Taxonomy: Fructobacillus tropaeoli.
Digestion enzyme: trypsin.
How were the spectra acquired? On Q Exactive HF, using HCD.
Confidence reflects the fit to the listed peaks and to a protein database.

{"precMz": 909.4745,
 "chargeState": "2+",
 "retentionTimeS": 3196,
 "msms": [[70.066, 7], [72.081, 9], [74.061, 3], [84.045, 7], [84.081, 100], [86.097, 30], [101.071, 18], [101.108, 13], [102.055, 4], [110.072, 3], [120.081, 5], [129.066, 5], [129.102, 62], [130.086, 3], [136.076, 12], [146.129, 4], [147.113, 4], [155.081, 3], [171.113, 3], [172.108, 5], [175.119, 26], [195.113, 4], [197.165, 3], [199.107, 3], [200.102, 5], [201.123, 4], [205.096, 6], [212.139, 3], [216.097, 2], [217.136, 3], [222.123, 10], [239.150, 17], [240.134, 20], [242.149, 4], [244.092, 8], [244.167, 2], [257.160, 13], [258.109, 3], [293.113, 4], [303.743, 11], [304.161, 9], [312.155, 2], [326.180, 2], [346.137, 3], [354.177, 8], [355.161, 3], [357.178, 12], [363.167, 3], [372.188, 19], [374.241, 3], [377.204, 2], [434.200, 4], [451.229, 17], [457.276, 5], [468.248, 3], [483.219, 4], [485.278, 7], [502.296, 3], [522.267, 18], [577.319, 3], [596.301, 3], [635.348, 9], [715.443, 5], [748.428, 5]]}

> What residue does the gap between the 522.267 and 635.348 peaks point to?
A difference of 113.081 is observed; it matches leucine or isoleucine (L/I), residue mass 113.084.

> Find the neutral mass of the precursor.
1816.934 Da [(m/z − 1.00728) × 2].

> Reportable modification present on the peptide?
Negative.

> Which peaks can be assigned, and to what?
84.081 -> imm(K-NH3); 86.097 -> imm(L/I); 175.119 -> y1; 240.134 -> b2-NH3; 372.188 -> b3; 522.267 -> y4; 101.071 -> imm(Q); 239.150 -> b2-H2O; 451.229 -> y3; 101.108 -> a1; 257.160 -> b2; 357.178 -> int(QDL); 635.348 -> y5; 304.161 -> y2; 354.177 -> b3-H2O; 84.045 -> imm(E-H2O); 120.081 -> imm(F); 748.428 -> y6; 434.200 -> y3-NH3; 102.055 -> imm(E); 596.301 -> b5-NH3; 355.161 -> b3-NH3; 468.248 -> b4-NH3

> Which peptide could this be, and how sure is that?
KQDLQEAEQLLAFER
Confidence in the match: 99%

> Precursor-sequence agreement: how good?
Using the theoretical m/z of 909.4732, one obtains an error of +1.4 ppm.

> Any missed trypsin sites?
1, on the C-terminal side of K1.

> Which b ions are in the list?
b2 and b3.

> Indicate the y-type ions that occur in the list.
y1, y2, y3, y4, y5 and y6.